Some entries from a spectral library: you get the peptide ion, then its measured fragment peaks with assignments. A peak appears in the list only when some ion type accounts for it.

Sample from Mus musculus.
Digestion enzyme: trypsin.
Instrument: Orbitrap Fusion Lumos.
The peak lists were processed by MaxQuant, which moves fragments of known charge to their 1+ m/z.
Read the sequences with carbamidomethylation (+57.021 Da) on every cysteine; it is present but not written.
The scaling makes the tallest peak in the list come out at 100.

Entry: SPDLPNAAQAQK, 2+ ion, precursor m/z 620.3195
129.102 4 = y1-H2O
147.113 6 = y1
157.097 12 = a2
185.092 11 = b2
258.145 3 = y2-NH3
282.108 8 = b3-H2O
283.141 6 = int PNA
300.119 74 = b3
326.172 8 = int PDL
346.208 5 = y3
354.177 4 = int PNAA
385.209 14 = a4
413.204 10 = b4
414.223 7 = y8^2
474.268 5 = y4
482.235 7 = int PNAAQ
545.304 5 = y5
553.273 7 = int PNAAQA
611.314 3 = parent-H2O^2
616.343 6 = y6
730.384 8 = y7
810.411 6 = y8-NH3
827.436 100 = y8
940.516 8 = y9
1055.545 10 = y10
Match probability: 0.99

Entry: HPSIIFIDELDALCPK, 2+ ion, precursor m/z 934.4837
167.081 4 = int PS-H2O
185.092 7 = int PS
226.155 7 = y2-H2O
235.119 100 = b2
244.166 37 = y2
280.167 8 = int PSI-H2O
298.175 19 = int PSI
304.142 5 = b3-H2O
404.198 35 = y3
411.261 4 = int PSII
417.226 4 = b4-H2O
435.242 5 = b4
461.275 5 = int SIIF
517.286 5 = y4
530.316 4 = b5-H2O
548.323 7 = b5
588.320 22 = y5
695.382 6 = b6
703.353 5 = y6
790.457 5 = b7-H2O
808.480 5 = b7
816.431 5 = y7
905.480 6 = b8-H2O
923.509 5 = b8
945.479 7 = y8
1034.531 10 = b9-H2O
1052.553 5 = b9
1060.501 22 = y9
1173.585 22 = y10
1262.641 16 = b11-H2O
1280.668 4 = b11
1320.656 43 = y11
1333.693 11 = b12-H2O
1351.692 10 = b12
1433.740 20 = y12
1446.764 12 = b13-H2O
1464.775 12 = b13
1546.817 7 = y13
1606.791 12 = b14-H2O
1615.837 15 = y14-H2O
1624.829 4 = b14
1633.855 35 = y14
1730.892 7 = y15
Match probability: 0.99